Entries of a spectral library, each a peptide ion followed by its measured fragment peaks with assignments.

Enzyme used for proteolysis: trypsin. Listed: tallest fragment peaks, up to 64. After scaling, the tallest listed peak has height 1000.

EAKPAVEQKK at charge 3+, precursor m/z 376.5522
(84.05,76) [immonium E-H2O]
(84.08,404) [immonium K-NH3]
(84.09,22)
(86.10,138)
(102.06,209) [a1]
(105.78,20)
(110.07,72)
(129.10,1000) [y1-H2O]
(130.09,93) [y1-NH3]
(147.11,200) [y1]
(149.02,186)
(169.10,25) [int. PA]
(173.09,23) [a2]
(193.62,66) [y3-NH3^2]
(200.14,22) [int. AK]
(201.12,27) [int. VE-CO]
(202.14,24) [y3^2]
(229.12,29) [int. VE]
(230.67,70)
(240.14,41) [b5-H2O^2]
(257.65,82) [y4-H2O^2]
(258.15,20)
(266.66,21) [y4^2]
(275.21,106) [y2]
(302.35,60)
(311.17,35) [b3-H2O]
(336.19,18)
(344.21,67)
(358.07,37)
(359.06,22)
(360.07,27)
(365.21,24)
(367.69,29)
(368.19,19)
(370.55,378) [precursor-H2O^3]
(385.26,40) [y3-H2O]
(386.20,22)
(386.25,20)
(387.25,21)
(400.23,89) [y7^2]
(403.27,43) [y3]
(408.22,78) [b4-H2O]
(442.77,40)
(451.26,34)
(451.77,42)
(456.28,19)
(464.28,25) [y8^2]
(469.75,38)
(479.26,636) [b5-H2O]
(491.27,93) [b9^2]
(497.27,60) [b5]
(507.26,27)
(514.30,190) [y4-H2O]
(515.73,18)
(515.82,73)
(532.31,259) [y4]
(575.35,69)
(578.33,105) [b6-H2O]
(588.33,28)
(589.35,21)
(631.38,39) [y5]
(671.36,23)
(748.32,20)
(865.04,19)
Confidence: very high

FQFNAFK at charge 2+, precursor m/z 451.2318
(70.07,13)
(72.08,28)
(84.08,35) [immonium K-NH3]
(86.10,81)
(120.08,1000) [immonium F]
(129.10,71) [y1-H2O]
(130.09,33) [y1-NH3]
(131.05,19)
(136.08,17)
(147.11,82) [y1]
(165.10,241)
(186.09,18)
(199.18,19)
(231.11,17)
(242.08,32)
(248.14,13) [a2]
(259.11,75) [b2-NH3]
(262.12,46) [int. FN]
(276.13,108) [b2]
(276.17,16) [y2-H2O]
(294.18,79) [y2]
(333.16,82) [int. FNA]
(365.22,52) [y3]
(368.69,34)
(373.15,30)
(444.18,40)
(462.23,19) [y4-NH3]
(479.26,55) [y4]
(626.33,208) [y5]
(737.36,72) [y6-NH3]
(754.39,38) [y6]
Confidence: very high